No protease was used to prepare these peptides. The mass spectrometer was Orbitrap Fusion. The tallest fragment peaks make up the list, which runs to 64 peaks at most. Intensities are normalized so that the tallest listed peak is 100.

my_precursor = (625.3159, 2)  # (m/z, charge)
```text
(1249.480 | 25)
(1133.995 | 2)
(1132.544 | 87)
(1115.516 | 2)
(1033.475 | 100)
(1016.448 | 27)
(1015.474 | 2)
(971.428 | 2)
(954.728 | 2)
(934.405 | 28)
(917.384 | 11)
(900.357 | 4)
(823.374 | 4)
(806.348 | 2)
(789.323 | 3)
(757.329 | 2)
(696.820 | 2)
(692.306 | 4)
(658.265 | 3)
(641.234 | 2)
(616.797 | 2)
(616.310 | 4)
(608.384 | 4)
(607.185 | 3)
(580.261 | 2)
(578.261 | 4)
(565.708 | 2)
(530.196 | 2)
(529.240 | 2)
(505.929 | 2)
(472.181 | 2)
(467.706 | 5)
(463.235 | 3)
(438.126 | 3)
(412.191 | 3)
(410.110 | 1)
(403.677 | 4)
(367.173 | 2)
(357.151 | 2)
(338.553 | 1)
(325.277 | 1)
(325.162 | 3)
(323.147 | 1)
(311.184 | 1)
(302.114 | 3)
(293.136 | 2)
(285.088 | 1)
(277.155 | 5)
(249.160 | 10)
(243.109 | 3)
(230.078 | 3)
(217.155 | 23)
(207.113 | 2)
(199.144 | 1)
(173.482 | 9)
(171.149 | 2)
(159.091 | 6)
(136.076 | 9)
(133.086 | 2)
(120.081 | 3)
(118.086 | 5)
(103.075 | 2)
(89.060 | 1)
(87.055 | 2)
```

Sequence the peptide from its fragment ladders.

Precursor m/z 625.3159, charge 2+, neutral mass 1248.617 Da.

b-ion ladder, read starting at the N-terminus, from a single proton (1.007):
b2 277.155: +276.148 = a gap that fits L/I + Y (order open)
b3 463.235: +186.080 = W
b4 578.261: +115.026 = D
b5 692.306: +114.045 = N
b6 806.348: +114.042 = N
b7 934.405: +128.057 = Q
b8 1033.475: +99.070 = V
b9 1132.544: +99.069 = V
Final b -> MH+ less water: 99.07 = V

These singly charged ions give only part of the sequence: {276.148}WDNNQVVV.

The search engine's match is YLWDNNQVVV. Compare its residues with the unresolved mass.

Gap 276.148 -> YL (276.147)
Whole peptide: calculated 1248.614 Da, measured 1248.617.

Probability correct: 99%
Fragment ions: 118.086: y1; 217.155: y2; 277.155: b2; 463.235: b3; 578.261: b4; 692.306: b5; 806.348: b6; 934.405: b7; 1033.475: b8; 1132.544: b9; 199.144: y2-H2O; 789.323: b6-NH3; 917.384: b7-NH3; 1015.474: b8-H2O; 1016.448: b8-NH3; 1115.516: b9-NH3; 249.160: a2; 616.310: prec-H2O++; 616.797: prec-NH3++; 230.078: int DN; 243.109: int NQ; 302.114: int WD; 357.151: int NNQ; 472.181: int DNNQ; 529.240: int LWDN; 530.196: int WDNN; 87.055: N immonium; 136.076: Y immonium; 159.091: W immonium